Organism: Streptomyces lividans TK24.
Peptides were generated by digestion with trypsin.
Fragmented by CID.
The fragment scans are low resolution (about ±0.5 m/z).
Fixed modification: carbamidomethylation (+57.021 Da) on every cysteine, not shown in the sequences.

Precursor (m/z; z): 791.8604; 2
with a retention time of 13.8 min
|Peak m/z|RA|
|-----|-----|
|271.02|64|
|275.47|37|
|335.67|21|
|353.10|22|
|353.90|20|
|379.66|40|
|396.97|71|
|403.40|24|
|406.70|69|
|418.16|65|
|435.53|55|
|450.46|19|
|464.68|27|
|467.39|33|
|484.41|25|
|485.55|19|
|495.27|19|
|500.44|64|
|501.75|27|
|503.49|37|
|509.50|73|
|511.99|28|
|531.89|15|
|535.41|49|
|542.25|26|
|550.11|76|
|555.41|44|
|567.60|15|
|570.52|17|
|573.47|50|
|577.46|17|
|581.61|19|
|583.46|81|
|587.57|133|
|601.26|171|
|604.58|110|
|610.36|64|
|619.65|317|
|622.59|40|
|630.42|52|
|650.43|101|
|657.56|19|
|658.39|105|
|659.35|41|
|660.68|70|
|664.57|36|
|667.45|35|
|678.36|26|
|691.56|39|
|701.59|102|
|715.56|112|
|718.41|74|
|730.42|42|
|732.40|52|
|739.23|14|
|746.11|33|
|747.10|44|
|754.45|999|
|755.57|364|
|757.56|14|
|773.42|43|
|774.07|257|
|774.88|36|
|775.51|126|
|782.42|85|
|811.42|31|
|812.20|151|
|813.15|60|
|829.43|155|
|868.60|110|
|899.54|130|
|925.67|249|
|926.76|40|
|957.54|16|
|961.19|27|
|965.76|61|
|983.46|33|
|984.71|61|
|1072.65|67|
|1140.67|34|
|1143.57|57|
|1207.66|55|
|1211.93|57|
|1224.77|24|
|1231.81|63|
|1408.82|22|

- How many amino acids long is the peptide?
  Residue count: 17.

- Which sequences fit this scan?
  TDEPGSAGNPGPGSSPR, probability 99%

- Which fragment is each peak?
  {"500.44": "b_5", "503.49": "y_5", "583.46": "y_6-NH3", "587.57": "b_6", "619.65": "y_14++", "630.42": "a_7", "657.56": "y_7", "658.39": "b_7", "659.35": "b_7 13C", "715.56": "b_8", "754.45": "y_8", "755.57": "y_8 13C", "811.42": "b_9-H2O", "829.43": "b_9", "868.60": "y_9", "925.67": "y_10", "926.76": "y_10 13C", "983.46": "b_11", "1140.67": "y_13", "1207.66": "b_14-NH3", "1224.77": "b_14", "1408.82": "b_16"}

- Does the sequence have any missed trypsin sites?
  None were missed.

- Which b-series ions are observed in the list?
  b5, b6, b7, b8, b9, b11, b14 and b16.

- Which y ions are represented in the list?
  y5, y7, y8, y9, y10, y13 and y14.

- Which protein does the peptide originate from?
  Solute-binding protein (SLIV_00915, A0ABN4DJS6), residues 33 to 49.